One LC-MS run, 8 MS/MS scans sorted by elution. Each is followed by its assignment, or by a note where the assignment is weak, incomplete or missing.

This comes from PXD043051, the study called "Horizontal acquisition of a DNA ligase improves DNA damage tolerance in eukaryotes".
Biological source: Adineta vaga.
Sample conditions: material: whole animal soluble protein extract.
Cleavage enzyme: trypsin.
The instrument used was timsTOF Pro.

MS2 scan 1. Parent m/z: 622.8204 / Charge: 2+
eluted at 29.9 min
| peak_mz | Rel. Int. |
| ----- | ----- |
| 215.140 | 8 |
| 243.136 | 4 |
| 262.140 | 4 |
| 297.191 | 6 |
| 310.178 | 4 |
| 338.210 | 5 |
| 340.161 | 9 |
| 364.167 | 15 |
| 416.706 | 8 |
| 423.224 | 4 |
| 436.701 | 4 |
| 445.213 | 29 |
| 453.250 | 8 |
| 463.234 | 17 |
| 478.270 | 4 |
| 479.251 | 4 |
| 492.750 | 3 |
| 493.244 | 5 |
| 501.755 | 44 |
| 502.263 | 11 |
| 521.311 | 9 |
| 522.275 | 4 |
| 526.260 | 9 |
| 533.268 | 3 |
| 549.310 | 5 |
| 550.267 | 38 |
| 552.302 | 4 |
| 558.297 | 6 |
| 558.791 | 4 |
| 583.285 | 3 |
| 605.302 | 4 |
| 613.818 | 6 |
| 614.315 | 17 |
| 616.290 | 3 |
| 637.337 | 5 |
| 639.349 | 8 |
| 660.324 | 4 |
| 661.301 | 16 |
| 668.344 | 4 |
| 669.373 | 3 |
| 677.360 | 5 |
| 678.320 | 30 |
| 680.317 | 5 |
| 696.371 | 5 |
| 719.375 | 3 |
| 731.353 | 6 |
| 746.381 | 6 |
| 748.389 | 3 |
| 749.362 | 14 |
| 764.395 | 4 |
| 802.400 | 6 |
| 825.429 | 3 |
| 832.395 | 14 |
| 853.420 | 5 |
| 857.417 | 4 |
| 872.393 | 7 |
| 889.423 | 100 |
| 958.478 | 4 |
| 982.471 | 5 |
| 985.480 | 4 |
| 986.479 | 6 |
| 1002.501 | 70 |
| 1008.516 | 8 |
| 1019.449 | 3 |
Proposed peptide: EILGT[-18.0106]AQSVGC[+57.0215]K
Conf.: 90%
Error: +2.5 ppm
Annotation: 215.140 [a(2)]; 243.136 [b(2)]; 338.210 [b(3)-H2O]; 340.161 [int. GT[-18.0106]AQ]; 364.167 [y(3)]; 416.706 [y(8)++]; 436.701 [y(9)-NH3++]; 445.213 [y(9)++]; 463.234 [y(4)]; 478.270 [b(5)-H2O]; 492.750 [y(10)-H2O++]; 493.244 [y(10)-NH3++]; 501.755 [y(10)++]; 549.310 [b(6)-H2O]; 550.267 [y(5)]; 558.297 [y(11)++]; 613.818 [precursor-H2O++]; 614.315 [precursor-NH3++]; 660.324 [y(6)-H2O]; 661.301 [y(6)-NH3]; 677.360 [b(7)-H2O]; 678.320 [y(6)]; 731.353 [y(7)-H2O]; 749.362 [y(7)]; 764.395 [b(8)-H2O]; 832.395 [y(8)]; 872.393 [y(9)-NH3]; 889.423 [y(9)]; 985.480 [y(10)-NH3]; 1002.501 [y(10)]

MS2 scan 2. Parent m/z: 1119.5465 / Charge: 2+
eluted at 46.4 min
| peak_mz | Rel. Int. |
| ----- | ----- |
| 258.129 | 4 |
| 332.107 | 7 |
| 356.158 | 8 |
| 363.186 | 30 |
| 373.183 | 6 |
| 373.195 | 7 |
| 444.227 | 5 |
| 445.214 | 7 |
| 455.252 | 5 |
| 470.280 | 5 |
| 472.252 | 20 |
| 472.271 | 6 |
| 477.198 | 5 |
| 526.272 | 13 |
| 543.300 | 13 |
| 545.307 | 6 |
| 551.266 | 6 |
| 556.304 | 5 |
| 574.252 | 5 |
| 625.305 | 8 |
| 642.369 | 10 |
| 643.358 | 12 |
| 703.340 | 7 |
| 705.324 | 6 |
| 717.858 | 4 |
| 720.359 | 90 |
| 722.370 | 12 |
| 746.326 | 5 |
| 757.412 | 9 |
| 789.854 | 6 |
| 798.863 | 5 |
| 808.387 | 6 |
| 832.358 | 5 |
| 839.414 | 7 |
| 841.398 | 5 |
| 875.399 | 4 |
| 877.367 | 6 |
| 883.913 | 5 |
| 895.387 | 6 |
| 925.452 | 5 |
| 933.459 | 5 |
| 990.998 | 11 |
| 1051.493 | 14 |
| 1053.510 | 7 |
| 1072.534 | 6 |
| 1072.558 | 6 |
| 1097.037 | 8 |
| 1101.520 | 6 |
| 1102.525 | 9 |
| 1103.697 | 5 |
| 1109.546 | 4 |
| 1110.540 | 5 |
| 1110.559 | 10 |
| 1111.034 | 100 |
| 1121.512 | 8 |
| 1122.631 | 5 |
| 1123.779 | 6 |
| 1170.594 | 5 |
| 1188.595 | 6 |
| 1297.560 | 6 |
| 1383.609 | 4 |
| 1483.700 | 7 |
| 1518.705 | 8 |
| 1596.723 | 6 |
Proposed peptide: QMIVAVNK[+57.0215]MDTTEPPYSEK
Conf.: 75%
Not ruled out: something unlisted, 25%
Annotation: 356.158 [b(3)-NH3]; 363.186 [y(3)]; 373.195 [b(3)]; 472.252 [b(4)]; 477.198 [int. PYSE]; 526.272 [b(5)-NH3]; 543.300 [b(5)]; 574.252 [int. PPYSE]; 642.369 [b(6)]; 703.340 [y(6)-NH3]; 720.359 [y(6)]; 789.854 [y(13)-H2O++]; 798.863 [y(13)++]; 808.387 [b(14)++]; 832.358 [y(7)-NH3]; 875.399 [y(15)-NH3++]; 883.913 [y(15)++]; 933.459 [y(16)++]; 1051.493 [y(9)]; 1072.558 [b(9)]; 1110.540 [precursor-H2O++]; 1111.034 [precursor-NH3++]; 1297.560 [y(11)]; 1518.705 [b(13)]; 1596.723 [y(13)]

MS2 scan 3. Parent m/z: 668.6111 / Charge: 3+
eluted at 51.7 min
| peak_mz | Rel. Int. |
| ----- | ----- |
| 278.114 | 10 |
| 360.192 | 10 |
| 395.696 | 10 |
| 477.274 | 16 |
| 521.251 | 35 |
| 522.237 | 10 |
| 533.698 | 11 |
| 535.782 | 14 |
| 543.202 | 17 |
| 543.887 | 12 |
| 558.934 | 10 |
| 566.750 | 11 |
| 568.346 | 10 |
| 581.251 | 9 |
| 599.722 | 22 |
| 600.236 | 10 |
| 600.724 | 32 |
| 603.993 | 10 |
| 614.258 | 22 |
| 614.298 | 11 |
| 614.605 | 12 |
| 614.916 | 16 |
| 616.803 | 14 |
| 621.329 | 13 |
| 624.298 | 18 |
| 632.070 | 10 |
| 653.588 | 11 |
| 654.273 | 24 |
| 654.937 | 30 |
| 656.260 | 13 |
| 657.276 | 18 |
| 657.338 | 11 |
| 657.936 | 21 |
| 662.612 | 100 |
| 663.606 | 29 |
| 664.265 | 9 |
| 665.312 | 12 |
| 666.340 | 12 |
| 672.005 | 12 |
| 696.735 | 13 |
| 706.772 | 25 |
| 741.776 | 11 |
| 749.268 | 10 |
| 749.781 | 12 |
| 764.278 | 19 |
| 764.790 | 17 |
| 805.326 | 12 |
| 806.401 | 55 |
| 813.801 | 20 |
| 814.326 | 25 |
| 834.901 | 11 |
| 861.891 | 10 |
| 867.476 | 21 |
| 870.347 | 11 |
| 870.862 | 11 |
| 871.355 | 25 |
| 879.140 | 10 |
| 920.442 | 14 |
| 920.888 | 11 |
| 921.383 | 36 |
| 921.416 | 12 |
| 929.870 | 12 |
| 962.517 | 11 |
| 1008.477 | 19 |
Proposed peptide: YTIVDDNHSDWVSC[+57.0215]VR + a calcium ion in place of two protons (+37.947 Da) (site open)
Conf.: 40%
Not ruled out: something unlisted, 60%
Annotation: 360.192 [b(3)-H2O]; 477.274 [b(4)]; 521.251 [y(4)]; 533.698 [b(9)-NH3++]; 599.722 [b(10)++]; 614.258 [y(15)+++]; 662.612 [precursor-H2O+++]; 706.772 [y(11)++]; 764.278 [y(12)++]; 806.401 [y(6)]; 920.888 [y(15)++]; 921.416 [y(7)]

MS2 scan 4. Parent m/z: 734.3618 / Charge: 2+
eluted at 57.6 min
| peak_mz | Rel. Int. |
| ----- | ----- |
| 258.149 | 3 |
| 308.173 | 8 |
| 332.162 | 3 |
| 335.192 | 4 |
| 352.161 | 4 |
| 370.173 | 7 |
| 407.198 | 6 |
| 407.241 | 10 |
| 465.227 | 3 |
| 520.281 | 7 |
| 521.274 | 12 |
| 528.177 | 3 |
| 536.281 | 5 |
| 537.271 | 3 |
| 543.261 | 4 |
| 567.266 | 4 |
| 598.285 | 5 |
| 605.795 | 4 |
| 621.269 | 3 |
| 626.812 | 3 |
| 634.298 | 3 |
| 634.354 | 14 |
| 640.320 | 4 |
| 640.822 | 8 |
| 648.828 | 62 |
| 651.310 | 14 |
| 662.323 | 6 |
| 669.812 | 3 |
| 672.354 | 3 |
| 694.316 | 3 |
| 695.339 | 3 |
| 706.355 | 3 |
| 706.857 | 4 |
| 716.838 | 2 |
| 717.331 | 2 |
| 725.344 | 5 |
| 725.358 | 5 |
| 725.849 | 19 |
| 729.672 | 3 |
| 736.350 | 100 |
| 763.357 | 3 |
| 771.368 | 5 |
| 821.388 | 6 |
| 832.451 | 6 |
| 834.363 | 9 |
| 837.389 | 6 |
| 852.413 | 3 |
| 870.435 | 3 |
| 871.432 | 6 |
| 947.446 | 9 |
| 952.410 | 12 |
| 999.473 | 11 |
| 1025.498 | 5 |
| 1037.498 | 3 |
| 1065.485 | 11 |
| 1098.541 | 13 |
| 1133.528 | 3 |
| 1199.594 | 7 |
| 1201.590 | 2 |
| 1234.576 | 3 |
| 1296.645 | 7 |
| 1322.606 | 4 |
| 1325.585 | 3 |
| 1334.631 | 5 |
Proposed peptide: GNPTVEVDLWTSK and a sodium ion in place of a proton (+21.982 Da), position not fixed by the fragments
Conf.: 90%
Annotation: 335.192 [y(3)]; 352.161 [b(4)-H2O]; 370.173 [b(4)]; 521.274 [y(4)]; 598.285 [b(6)]; 634.354 [y(5)]; 640.320 [y(11)-NH3++]; 648.828 [y(11)++]; 725.358 [precursor-H2O++]; 725.849 [precursor-NH3++]; 771.368 [y(6)]; 834.363 [b(8)]; 870.435 [y(7)]; 947.446 [b(9)]; 999.473 [y(8)]; 1098.541 [y(9)]; 1133.528 [b(10)]; 1199.594 [y(10)]; 1234.576 [b(11)]; 1296.645 [y(11)]

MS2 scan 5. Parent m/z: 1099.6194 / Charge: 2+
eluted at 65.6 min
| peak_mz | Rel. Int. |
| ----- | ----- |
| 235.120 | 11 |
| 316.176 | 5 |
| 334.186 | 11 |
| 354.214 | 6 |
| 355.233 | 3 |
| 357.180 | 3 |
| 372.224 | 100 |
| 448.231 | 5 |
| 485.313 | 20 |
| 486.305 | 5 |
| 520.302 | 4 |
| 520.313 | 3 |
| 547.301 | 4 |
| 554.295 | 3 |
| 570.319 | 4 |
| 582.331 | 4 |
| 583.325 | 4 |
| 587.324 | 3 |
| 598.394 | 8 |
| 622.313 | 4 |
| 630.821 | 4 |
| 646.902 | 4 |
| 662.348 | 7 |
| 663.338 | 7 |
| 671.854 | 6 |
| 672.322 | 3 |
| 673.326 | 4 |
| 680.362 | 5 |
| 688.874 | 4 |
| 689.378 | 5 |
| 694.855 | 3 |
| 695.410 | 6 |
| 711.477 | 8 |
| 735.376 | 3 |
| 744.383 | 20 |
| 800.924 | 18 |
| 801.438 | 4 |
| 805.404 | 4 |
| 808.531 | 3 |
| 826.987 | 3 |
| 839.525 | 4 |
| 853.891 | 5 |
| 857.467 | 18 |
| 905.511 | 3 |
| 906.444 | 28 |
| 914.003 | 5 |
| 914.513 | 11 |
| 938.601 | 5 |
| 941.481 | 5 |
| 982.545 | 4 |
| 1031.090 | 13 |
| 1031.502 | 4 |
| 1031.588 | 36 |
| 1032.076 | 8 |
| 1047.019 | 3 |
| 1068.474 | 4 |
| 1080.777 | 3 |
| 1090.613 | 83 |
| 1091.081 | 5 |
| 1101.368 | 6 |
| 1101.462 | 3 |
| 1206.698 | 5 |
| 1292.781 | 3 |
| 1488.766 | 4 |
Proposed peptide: HPVNVGSNPTPGSIQIIIPQK at M+2
Conf.: 98%
Annotation: 235.120 [b(2)]; 316.176 [b(3)-H2O]; 334.186 [b(3)]; 354.214 [y(3)-H2O]; 355.233 [int. IQI]; 372.224 [y(3)]; 448.231 [b(4)]; 485.313 [y(4)]; 547.301 [b(5)]; 554.295 [int. PVNVGS]; 598.394 [y(5)]; 711.477 [y(6)]; 805.404 [b(8)]; 839.525 [y(7)]

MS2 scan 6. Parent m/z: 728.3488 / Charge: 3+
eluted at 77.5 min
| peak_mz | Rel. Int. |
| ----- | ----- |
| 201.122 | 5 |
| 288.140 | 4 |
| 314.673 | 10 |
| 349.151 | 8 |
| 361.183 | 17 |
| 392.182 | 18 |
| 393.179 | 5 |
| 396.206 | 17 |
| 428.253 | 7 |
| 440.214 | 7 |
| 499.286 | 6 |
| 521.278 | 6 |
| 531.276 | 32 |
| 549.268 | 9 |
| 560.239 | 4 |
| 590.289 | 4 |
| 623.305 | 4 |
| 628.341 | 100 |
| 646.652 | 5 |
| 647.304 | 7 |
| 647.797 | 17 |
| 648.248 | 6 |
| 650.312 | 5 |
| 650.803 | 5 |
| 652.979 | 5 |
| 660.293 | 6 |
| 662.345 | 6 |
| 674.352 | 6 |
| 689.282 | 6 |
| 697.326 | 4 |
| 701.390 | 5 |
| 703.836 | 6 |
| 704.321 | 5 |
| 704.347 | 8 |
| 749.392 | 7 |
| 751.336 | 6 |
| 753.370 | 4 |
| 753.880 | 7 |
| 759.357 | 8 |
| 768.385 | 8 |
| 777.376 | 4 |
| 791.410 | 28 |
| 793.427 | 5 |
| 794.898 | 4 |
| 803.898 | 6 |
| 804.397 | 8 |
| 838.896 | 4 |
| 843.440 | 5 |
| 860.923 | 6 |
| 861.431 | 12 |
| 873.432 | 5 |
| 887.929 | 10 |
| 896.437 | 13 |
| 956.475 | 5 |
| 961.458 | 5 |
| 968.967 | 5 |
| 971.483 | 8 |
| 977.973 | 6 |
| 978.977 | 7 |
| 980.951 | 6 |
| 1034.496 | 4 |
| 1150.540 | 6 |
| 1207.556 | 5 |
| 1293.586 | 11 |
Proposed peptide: DLYANTVLSGGT[-18.0106]SMYPGIADR
Conf.: 35%
Not ruled out: DLYANTVLS[-18.0106]GGTSMYPGIADR, 30%; DLYANTVLSGGTS[-18.0106]MYPGIADR, 25%; something unlisted, 10%
Annotation, taking the likeliest candidate: 201.122 [a(2)]; 314.673 [y(6)++]; 349.151 [int. YAN]; 361.183 [y(3)]; 392.182 [b(3)]; 396.206 [y(7)++]; 428.253 [int. NTVL]; 560.239 [b(5)-NH3]; 628.341 [y(6)]; 647.304 [y(13)++]; 660.293 [b(6)-H2O]; 703.836 [y(14)++]; 753.370 [y(15)++]; 759.357 [b(7)-H2O]; 777.376 [b(7)]; 791.410 [y(7)]; 794.898 [y(16)-H2O++]; 803.898 [y(16)++]; 804.397 [y(16)++ iso1]; 860.923 [y(17)++]; 873.432 [b(8)-NH3]; 887.929 [y(18)-NH3++]; 896.437 [y(18)++]; 968.967 [y(19)-H2O++]; 977.973 [y(19)++]; 1293.586 [y(13)]

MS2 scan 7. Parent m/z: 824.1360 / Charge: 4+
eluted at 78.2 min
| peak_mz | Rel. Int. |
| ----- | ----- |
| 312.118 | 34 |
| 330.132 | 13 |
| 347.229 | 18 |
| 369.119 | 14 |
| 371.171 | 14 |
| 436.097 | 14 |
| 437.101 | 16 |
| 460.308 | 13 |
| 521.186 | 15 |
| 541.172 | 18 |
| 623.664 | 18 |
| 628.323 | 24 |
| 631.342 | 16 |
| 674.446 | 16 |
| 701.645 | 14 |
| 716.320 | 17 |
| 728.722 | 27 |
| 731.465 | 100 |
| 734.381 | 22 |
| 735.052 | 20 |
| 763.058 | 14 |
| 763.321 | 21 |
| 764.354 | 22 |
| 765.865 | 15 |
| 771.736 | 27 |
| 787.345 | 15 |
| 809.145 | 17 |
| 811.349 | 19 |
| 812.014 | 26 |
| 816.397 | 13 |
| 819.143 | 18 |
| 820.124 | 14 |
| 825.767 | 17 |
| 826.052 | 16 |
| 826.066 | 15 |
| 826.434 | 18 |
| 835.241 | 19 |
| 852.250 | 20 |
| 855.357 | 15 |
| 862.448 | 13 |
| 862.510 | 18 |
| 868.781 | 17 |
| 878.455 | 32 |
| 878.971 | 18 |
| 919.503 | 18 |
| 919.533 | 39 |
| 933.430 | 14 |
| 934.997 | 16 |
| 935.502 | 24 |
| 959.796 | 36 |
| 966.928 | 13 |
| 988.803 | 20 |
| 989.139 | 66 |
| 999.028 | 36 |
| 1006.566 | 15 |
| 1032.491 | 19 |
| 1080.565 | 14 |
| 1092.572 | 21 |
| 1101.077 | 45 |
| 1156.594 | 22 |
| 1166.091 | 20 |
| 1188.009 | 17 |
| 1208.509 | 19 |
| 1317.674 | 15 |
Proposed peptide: EAESC[+57.0215]DC[+57.0215]LQGFQLTHSLGGGT[-18.0106]GSGMGTLLISK
Conf.: 20%
Not ruled out: EAESC[+57.0215]DC[+57.0215]LQGFQLT[-18.0106]HSLGGGTGSGMGTLLISK, 5%; EAESC[+57.0215]DC[+57.0215]LQGFQLTHS[-18.0106]LGGGTGSGMGTLLISK, 5%; something unlisted, 70%
Annotation, taking the likeliest candidate: 312.118 [b(3)-H2O]; 330.132 [b(3)]; 347.229 [y(3)]; 436.097 [int. C[+57.0215]DC[+57.0215]]; 460.308 [y(4)]; 623.664 [y(20)+++]; 674.446 [y(6)]; 731.465 [y(7)]; 734.381 [y(23)+++]; 852.250 [b(7)]; 862.510 [y(8)]; 878.455 [y(19)++]; 919.533 [y(9)]; 934.997 [y(20)++]; 935.502 [y(20)++ iso1]; 959.796 [y(28)+++]; 988.803 [y(29)+++]; 989.139 [y(29)+++ iso1]; 999.028 [y(21)++]; 1006.566 [y(10)]; 1092.572 [y(23)-NH3++]; 1101.077 [y(23)++]; 1156.594 [y(24)-NH3++]; 1188.009 [b(23)++]; 1317.674 [y(15)]

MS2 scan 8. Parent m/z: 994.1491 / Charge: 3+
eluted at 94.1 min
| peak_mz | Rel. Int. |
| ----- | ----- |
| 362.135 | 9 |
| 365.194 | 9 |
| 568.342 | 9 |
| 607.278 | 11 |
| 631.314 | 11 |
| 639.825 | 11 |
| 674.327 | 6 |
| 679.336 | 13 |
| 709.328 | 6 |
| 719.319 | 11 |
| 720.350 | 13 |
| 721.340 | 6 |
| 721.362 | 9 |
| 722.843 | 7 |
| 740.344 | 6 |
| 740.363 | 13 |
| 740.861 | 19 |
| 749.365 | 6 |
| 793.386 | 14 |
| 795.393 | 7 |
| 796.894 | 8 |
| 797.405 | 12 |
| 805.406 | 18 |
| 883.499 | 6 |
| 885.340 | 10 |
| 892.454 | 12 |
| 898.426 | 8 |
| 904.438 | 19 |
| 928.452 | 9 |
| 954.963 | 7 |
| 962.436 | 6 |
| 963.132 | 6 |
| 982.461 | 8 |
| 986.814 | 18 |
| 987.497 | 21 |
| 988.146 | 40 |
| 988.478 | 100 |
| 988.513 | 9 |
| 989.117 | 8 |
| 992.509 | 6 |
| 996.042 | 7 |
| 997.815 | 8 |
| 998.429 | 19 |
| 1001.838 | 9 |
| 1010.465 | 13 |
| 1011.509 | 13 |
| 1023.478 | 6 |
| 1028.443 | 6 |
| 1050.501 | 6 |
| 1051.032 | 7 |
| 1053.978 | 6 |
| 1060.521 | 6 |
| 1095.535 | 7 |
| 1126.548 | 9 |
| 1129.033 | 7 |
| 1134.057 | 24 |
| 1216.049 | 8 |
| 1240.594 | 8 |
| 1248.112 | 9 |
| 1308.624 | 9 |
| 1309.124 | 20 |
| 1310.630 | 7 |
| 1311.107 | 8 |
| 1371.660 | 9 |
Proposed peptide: QVHPDTGISSK[+57.0215]AMSIMNSFVNDIFER
Conf.: 35%
Not ruled out: something unlisted, 65%
Annotation: 365.194 [b(3)]; 631.314 [b(12)-NH3++]; 639.825 [b(12)++]; 679.336 [y(5)]; 740.344 [b(14)-NH3++]; 793.386 [y(6)]; 796.894 [b(15)-NH3++]; 805.406 [b(15)++]; 892.454 [y(7)]; 988.146 [precursor-H2O+++]; 988.478 [precursor-NH3+++]; 1023.478 [y(17)++]; 1126.548 [y(9)]; 1240.594 [y(10)]; 1308.624 [y(23)++]; 1309.124 [y(23)++ iso1]; 1371.660 [y(11)]